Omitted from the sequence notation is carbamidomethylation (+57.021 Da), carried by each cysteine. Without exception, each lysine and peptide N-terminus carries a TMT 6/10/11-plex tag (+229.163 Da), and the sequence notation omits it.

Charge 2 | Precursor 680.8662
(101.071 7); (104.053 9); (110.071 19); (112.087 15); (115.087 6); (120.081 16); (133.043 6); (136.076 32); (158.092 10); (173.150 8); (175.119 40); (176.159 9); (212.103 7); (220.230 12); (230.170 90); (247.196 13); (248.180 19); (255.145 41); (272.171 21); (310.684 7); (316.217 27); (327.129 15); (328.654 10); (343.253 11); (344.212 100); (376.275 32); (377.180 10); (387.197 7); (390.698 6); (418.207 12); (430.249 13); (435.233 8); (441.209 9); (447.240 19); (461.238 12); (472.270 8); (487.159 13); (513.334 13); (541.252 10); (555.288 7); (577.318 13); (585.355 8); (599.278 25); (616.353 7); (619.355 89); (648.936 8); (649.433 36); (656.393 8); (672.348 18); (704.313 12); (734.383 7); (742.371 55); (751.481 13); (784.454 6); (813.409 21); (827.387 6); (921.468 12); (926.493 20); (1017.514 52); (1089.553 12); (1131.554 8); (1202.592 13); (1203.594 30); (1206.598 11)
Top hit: NPWDAIYPR, probability 0.99
PTMs: only the fixed ones | Theoretical neutral mass: 1359.7138 Da | Mass error: +3.0 ppm | Explained intensity: 55% | Bonds covered: 7 of 8 | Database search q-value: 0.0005 | Measured neutral mass: 1359.718 Da | Order taken from the database: P2-W3
Peak assignments:
* 112.09 = R-NH3 immonium
* 136.08 = Y immonium
* 158.09 = y1-NH3
* 175.12 = y1
* 230.17 = intact tag
* 255.15 = y2-NH3
* 272.17 = y2
* 316.22 = a1
* 344.21 = b1
* 418.21 = y3-NH3
* 435.23 = y3
* 619.36 = y5
* 672.35 = p-NH3++
* 734.38 = y6
* 742.37 = b4
* 813.41 = b5
* 926.49 = b6
* 1017.51 = y8
* 1089.55 = b7

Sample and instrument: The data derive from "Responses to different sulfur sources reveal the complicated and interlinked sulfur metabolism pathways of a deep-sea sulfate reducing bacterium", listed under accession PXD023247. Sample: Oceanidesulfovibrio marinus. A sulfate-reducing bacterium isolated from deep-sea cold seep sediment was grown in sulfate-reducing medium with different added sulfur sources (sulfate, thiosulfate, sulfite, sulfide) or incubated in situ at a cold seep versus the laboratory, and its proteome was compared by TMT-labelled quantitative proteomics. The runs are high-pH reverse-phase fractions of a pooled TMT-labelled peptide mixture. Conditions of this sample: run type: fraction series; strain: CS1; material: cells. The digestion used trypsin. Instrument: Q Exactive Plus (fragmentation by HCD).